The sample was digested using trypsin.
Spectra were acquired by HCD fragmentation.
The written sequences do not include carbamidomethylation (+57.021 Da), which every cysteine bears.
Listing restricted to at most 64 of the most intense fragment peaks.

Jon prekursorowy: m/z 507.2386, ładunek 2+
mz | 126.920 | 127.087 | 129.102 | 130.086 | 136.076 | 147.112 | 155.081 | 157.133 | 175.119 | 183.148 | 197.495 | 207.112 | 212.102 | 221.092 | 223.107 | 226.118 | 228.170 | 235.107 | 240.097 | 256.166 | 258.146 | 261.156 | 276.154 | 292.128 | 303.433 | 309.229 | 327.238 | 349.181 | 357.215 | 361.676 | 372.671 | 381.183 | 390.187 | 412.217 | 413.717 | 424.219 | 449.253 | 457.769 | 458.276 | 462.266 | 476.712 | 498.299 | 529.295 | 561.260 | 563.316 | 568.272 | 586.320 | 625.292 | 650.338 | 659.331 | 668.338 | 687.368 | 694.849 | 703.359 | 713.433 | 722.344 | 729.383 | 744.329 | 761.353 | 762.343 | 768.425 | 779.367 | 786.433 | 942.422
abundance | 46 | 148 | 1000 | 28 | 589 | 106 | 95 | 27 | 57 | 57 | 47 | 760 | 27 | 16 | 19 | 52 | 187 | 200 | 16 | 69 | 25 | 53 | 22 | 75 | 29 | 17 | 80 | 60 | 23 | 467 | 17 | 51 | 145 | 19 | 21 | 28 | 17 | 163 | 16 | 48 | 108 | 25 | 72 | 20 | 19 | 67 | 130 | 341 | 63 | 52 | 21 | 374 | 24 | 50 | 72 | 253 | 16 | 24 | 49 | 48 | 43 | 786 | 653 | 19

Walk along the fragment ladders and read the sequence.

With m/z 507.2386 and charge 2+, the precursor has a neutral mass of 1012.463 Da.

Series: y; read from: C-terminus; start: water plus a proton (19.018):
y1 147.112: +128.094 = K
y2 261.156: +114.044 = N
y3 424.219: +163.063 = Y
y5 568.272: +144.053 = a gap that may be G + S (this step gives no order)
y6 625.292: +57.020 = G
y7 722.344: +97.052 = P
y8 779.367: +57.023 = G
y9 942.422: +163.055 = Y
Last y -> MH+ (whole peptide): 71.05 = A

From the N-terminus, the b series, with one proton (1.007) as its origin:
b2 235.107: +234.100 = a gap that may be A + Y, or F + S, or H + P (this step gives no order)
b3 292.128: +57.021 = G

Result: AYGPG<144.053>YNK, incomplete where a mass is shown.

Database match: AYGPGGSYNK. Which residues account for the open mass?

GS weighs 144.053, for the gap of 144.053.
Peptide mass: 1012.461 Da (calculated).

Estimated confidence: 99%
Identified fragments:
GP-CO internal 127.087
y1-H2O 129.102
y1-NH3 130.086
imm Y 136.076
y1 147.112
GP internal 155.081
a2 207.112
GPG internal 212.102
YG internal 221.092
b2 235.107
y2 261.156
b3 292.128
y7 2+ 361.676
y8-H2O 2+ 381.183
y8 2+ 390.187
y3 424.219
y5 568.272
y6 625.292
y7 722.344
y8-H2O 761.353
y8-NH3 762.343
y8 779.367
y9 942.422